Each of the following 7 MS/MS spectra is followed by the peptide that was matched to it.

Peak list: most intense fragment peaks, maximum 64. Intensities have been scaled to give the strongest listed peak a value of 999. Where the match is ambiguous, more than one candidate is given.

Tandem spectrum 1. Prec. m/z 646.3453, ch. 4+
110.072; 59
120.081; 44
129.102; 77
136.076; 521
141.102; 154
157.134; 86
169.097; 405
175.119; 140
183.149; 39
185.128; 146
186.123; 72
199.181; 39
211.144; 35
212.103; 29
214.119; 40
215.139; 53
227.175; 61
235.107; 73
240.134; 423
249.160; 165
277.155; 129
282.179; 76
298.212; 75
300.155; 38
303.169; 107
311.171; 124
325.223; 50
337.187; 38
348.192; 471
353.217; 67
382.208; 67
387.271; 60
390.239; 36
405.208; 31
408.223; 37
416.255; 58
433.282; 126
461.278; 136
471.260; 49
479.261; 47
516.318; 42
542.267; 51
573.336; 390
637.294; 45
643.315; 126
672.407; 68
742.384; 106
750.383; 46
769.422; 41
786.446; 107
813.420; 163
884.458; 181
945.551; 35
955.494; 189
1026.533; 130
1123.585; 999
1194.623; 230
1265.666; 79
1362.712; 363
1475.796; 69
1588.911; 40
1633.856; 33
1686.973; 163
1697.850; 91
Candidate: KKPEPNVLSLM[Oxidation]AGDSGGVNVGELVR
Conf.: highly likely
Monoisotopic mass: 2581.3534 Da
Precursor mass error: -0.5 ppm
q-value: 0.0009
Ion assignments: 129.102 b_2++, 175.119 y_1, 387.271 y_3, 516.318 y_4, 573.336 y_5, 672.407 y_6, 769.422 y_7-NH3, 786.446 y_7, 1633.856 b_17-CH4SO, 1697.850 b_17

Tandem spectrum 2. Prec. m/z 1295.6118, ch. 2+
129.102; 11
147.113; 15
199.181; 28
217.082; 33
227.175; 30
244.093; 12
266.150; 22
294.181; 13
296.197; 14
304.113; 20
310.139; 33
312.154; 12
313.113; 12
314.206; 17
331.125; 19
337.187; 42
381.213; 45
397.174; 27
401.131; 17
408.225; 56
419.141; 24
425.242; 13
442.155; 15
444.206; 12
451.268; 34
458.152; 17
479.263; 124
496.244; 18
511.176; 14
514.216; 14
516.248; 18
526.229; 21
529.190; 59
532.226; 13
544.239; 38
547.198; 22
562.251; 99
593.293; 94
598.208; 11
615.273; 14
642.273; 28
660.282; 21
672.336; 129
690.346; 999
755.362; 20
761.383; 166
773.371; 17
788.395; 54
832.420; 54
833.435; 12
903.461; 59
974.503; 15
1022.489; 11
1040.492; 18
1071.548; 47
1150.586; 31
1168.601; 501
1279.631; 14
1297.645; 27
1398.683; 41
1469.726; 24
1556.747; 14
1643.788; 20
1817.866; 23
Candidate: ILSESDGASSSSATEPPAAAAPPDSFK
Conf.: almost certain
Monoisotopic mass: 2589.2082 Da
Precursor mass error: +0.3 ppm
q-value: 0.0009
Ion assignments: 129.102 y_1-H2O, 147.113 y_1, 199.181 a_2, 217.082 int SE, 227.175 b_2, 244.093 int DGA, 266.150 int PPA, 294.181 y_2, 296.197 b_3-H2O, 304.113 int SES, 310.139 int PPD, 314.206 b_3, 331.125 int SDGA, 337.187 int PPAA, 381.213 y_3, 397.174 int PPDS, 408.225 int PPAAA, 419.141 int SESD, 425.242 b_4-H2O, 479.263 int PPAAAA, 496.244 y_4, 544.239 int PPDSF, 593.293 y_5, 672.336 y_6-H2O, 690.346 y_6, 755.362 b_8-H2O, 761.383 y_7, 773.371 b_8, 832.420 y_8, 903.461 y_9, 974.503 y_10, 1071.548 y_11, 1150.586 y_12-H2O, 1168.601 y_12, 1279.631 y_13-H2O, 1297.645 y_13, 1398.683 y_14, 1469.726 y_15, 1556.747 y_16, 1643.788 y_17, 1817.866 y_19

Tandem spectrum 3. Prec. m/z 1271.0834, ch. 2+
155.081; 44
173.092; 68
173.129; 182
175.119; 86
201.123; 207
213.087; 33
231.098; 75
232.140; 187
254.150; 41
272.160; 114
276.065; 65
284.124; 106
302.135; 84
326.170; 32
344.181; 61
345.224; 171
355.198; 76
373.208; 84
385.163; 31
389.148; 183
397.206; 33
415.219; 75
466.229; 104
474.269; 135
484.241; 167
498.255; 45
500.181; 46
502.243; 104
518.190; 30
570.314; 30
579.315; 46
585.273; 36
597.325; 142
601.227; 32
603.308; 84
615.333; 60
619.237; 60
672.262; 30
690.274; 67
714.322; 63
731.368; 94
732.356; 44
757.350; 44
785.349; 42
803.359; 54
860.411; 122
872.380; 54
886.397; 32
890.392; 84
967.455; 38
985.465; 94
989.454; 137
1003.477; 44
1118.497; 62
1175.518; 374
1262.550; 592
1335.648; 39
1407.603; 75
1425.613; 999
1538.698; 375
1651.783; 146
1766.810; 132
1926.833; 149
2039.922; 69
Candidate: TVATELC[Carbamidomethyl]DLIYSGEEEQEELGR
Conf.: almost certain
Monoisotopic mass: 2540.1588 Da
Precursor mass error: -2.6 ppm
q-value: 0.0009
Ion assignments: 155.081 int AT-H2O, 173.092 int AT, 173.129 a_2, 175.119 y_1, 201.123 b_2, 213.087 int TE-H2O, 231.098 int TE, 232.140 y_2, 254.150 b_3-H2O, 272.160 b_3, 276.065 int C[Carbamidomethyl]D, 284.124 int ATE-H2O, 302.135 int ATE, 326.170 int TEL-H2O, 344.181 int TEL, 345.224 y_3, 355.198 b_4-H2O, 373.208 b_4, 389.148 int LC[Carbamidomethyl]D, 415.219 int ATEL, 474.269 y_4, 484.241 b_5-H2O, 518.190 int ELC[Carbamidomethyl]D, 597.325 b_6-H2O, 603.308 y_5, 615.333 b_6, 731.368 y_6, 757.350 b_7-H2O, 860.411 y_7, 872.380 b_8-H2O, 890.392 b_8, 985.465 b_9-H2O, 989.454 y_8, 1003.477 b_9, 1118.497 y_9, 1175.518 y_10, 1262.550 y_11, 1407.603 y_12-H2O, 1425.613 y_12, 1538.698 y_13, 1651.783 y_14, 1766.810 y_15, 1926.833 y_16, 2039.922 y_17

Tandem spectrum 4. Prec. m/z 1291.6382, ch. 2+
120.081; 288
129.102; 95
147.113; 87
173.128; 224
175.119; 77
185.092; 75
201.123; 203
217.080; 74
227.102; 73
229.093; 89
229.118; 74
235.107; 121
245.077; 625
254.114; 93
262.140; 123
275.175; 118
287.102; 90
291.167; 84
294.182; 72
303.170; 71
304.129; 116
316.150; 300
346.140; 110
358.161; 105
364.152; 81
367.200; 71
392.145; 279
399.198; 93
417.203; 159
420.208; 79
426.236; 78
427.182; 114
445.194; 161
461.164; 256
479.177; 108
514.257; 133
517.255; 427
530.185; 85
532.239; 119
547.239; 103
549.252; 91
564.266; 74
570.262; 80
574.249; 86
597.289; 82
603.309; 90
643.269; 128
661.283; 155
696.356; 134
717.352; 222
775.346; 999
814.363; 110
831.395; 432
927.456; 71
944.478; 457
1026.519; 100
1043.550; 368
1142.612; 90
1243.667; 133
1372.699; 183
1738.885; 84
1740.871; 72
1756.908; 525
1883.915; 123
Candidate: SIDEFSFPSSIETVVLNNNNIDK
Conf.: almost certain
Monoisotopic mass: 2581.2548 Da
Precursor mass error: +2.7 ppm
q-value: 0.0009
Ion assignments: 120.081 immonium F, 129.102 y_1-H2O, 147.113 y_1, 173.128 a_2, 185.092 int PS, 201.123 b_2, 217.080 int DE-CO, 229.093 int NN, 229.118 int ID, 235.107 int FS, 245.077 int DE, 262.140 y_2, 316.150 b_3, 346.140 int EFS-H2O, 358.161 int IDE, 364.152 int EFS, 392.145 int DEF, 427.182 b_4-H2O, 445.194 b_4, 479.177 int DEFS, 574.249 b_5-H2O, 603.309 y_5, 661.283 b_6-H2O, 717.352 y_6, 814.363 y_7-NH3, 831.395 y_7, 927.456 y_8-NH3, 944.478 y_8, 1026.519 y_9-NH3, 1043.550 y_9, 1142.612 y_10, 1243.667 y_11, 1372.699 y_12, 1738.885 y_16-H2O, 1756.908 y_16

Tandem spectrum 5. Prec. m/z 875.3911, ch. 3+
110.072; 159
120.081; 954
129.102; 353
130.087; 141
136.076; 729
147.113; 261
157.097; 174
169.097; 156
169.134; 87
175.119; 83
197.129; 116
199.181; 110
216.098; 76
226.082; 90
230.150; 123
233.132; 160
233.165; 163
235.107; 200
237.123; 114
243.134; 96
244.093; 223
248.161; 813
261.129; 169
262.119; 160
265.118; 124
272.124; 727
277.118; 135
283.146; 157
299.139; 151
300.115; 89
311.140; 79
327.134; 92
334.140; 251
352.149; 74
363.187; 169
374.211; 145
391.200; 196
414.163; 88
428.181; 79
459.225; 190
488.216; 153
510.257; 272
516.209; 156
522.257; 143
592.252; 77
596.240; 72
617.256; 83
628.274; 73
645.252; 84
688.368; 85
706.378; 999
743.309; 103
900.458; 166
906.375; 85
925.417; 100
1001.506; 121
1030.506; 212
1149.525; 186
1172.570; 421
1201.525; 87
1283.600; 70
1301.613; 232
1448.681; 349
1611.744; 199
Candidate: VGDFNESTYYFEGNTGHPVFDTK
Conf.: almost certain
Monoisotopic mass: 2623.1503 Da
Precursor mass error: +0.4 ppm
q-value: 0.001
Ion assignments: 110.072 immonium H, 120.081 immonium F, 129.102 a_2, 130.087 y_1-NH3, 136.076 immonium Y, 147.113 y_1, 157.097 b_2, 169.134 int PV-CO, 197.129 int PV, 216.098 int NT, 226.082 int NE-H2O, 230.150 y_2-H2O, 237.123 int TY-CO, 244.093 int NE, 248.161 y_2, 262.119 int FN, 265.118 int TY, 272.124 b_3, 277.118 int FE, 283.146 int YF-CO, 299.139 int YY-CO, 311.140 int YF, 327.134 int YY, 334.140 int FEG, 352.149 int STY, 363.187 y_3, 428.181 int TYY, 459.225 int PVFD, 510.257 y_4, 516.209 b_5-NH3, 645.252 b_6-NH3, 688.368 y_6-H2O, 706.378 y_6, 900.458 y_8, 1001.506 y_9, 1172.570 y_11, 1283.600 y_12-H2O, 1301.613 y_12, 1448.681 y_13, 1611.744 y_14

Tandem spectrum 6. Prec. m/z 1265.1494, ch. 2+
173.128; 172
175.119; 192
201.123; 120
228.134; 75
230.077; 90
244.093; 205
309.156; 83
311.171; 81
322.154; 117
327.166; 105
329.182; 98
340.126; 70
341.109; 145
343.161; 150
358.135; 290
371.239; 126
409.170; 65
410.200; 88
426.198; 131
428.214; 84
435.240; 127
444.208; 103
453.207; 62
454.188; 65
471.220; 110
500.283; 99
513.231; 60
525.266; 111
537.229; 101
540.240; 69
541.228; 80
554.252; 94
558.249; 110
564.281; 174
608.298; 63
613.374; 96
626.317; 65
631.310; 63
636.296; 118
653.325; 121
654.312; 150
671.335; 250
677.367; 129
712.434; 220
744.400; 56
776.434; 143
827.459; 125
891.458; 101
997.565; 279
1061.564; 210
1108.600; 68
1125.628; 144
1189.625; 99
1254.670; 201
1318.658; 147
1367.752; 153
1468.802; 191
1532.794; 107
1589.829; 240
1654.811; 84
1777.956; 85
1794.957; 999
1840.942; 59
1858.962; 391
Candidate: TVQDNLPTQTLEQGLDVLEIM[Oxidation]R
Conf.: almost certain
Monoisotopic mass: 2528.2792 Da
Precursor mass error: +2.0 ppm
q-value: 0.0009
Ion assignments: 173.128 a_2, 175.119 y_1, 201.123 b_2, 309.156 int PTQ-H2O, 311.171 b_3-H2O, 322.154 y_2, 327.166 int PTQ, 329.182 b_3, 343.161 int VQD, 358.135 int QDN, 371.239 y_3-CH4SO, 426.198 b_4-H2O, 428.214 int PTQT, 435.240 y_3, 444.208 b_4, 471.220 int QDNL, 500.283 y_4-CH4SO, 540.240 b_5-H2O, 541.228 b_5-NH3, 558.249 b_5, 564.281 y_4, 653.325 b_6-H2O, 654.312 b_6-NH3, 671.335 b_6, 677.367 y_5, 712.434 y_6-CH4SO, 776.434 y_6, 827.459 y_7-CH4SO, 891.458 y_7, 997.565 y_9-CH4SO, 1061.564 y_9, 1125.628 y_10-CH4SO, 1189.625 y_10, 1254.670 y_11-CH4SO, 1318.658 y_11, 1367.752 y_12-CH4SO, 1468.802 y_13-CH4SO, 1532.794 y_13, 1794.957 y_16-CH4SO, 1840.942 y_16-H2O, 1858.962 y_16

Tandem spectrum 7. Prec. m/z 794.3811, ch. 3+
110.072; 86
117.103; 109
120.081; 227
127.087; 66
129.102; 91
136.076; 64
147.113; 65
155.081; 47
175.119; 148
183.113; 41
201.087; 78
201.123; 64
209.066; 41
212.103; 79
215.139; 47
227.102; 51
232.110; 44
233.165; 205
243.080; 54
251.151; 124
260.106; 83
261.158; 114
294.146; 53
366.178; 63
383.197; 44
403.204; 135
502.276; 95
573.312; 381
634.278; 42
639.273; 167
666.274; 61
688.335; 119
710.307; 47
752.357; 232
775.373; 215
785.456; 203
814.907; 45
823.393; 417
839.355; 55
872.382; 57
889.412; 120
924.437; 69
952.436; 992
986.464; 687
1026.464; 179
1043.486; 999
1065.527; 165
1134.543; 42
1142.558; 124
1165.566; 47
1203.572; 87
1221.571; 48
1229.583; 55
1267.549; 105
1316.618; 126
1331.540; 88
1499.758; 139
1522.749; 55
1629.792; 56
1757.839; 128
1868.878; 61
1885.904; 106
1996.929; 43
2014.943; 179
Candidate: IHDASDLAEISSVGPNSDAVNNR
Conf.: almost certain
Monoisotopic mass: 2380.1255 Da
Precursor mass error: -1.7 ppm
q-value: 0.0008
Ion assignments: 110.072 immonium H, 127.087 int GP-CO, 155.081 int GP, 175.119 y_1, 183.113 int IS-H2O, 201.087 int AE, 201.123 int IS, 212.103 int PN, 251.151 b_2, 366.178 b_3, 403.204 y_3, 502.276 y_4, 573.312 y_5, 639.273 b_6, 688.335 y_6, 752.357 b_7, 775.373 y_7, 823.393 b_8, 872.382 y_8-NH3, 889.412 y_8, 924.437 a_9, 952.436 b_9, 986.464 y_9, 1026.464 y_10-NH3, 1043.486 y_10, 1065.527 b_10, 1142.558 y_11, 1221.571 b_12-H2O, 1229.583 y_12, 1316.618 y_13, 1629.792 y_16

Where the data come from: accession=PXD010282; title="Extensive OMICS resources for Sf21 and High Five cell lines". Species listed for the study: Spodoptera frugiperda and Trichoplusia ni. The protein sample was treated with trypsin for digestion. Processing: isotope clusters collapsed and converted to charge 1; other peaks left as measured.